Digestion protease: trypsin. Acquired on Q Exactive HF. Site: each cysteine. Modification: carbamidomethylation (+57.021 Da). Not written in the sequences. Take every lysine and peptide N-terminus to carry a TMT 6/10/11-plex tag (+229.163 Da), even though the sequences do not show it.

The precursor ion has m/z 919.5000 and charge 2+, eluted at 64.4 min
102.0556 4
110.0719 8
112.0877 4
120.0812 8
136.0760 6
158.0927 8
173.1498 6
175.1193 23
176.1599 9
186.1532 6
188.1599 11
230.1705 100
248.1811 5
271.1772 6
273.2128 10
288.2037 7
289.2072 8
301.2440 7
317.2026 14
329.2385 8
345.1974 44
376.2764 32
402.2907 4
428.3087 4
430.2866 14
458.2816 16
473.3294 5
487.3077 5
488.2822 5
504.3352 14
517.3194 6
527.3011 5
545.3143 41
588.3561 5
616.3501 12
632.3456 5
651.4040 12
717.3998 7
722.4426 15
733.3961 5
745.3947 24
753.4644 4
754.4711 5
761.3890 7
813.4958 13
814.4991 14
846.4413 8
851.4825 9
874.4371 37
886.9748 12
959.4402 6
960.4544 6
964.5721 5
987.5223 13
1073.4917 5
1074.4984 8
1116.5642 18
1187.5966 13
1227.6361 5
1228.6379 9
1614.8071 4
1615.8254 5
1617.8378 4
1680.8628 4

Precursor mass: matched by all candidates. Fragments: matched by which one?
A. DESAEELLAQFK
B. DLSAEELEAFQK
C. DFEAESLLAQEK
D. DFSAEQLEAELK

The peptide is DLSAEELEAFQK (B). The b and y ion matches total 6 for A, 15 for B, 2 for C and 2 for D.

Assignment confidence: 90%
Assigned peaks:
- 230.1705: intact tag
- 345.1974: b1
- 545.3143: b3
- 874.4371: b6
- 376.2764: y1
- 745.3947: b5
- 1116.5642: b8
- 458.2816: b2
- 722.4426: y4
- 317.2026: a1
- 430.2866: a2
- 504.3352: y2
- 1187.5966: b9
- 987.5223: b7
- 651.4040: y3
- 616.3501: b4
- 851.4825: y5
- 120.0812: F immonium
- 846.4413: a6
- 717.3998: a5
- 517.3194: a3
- 964.5721: y6
- 527.3011: b3-H2O
- 588.3561: a4
- 487.3077: y2-NH3
- 102.0556: E immonium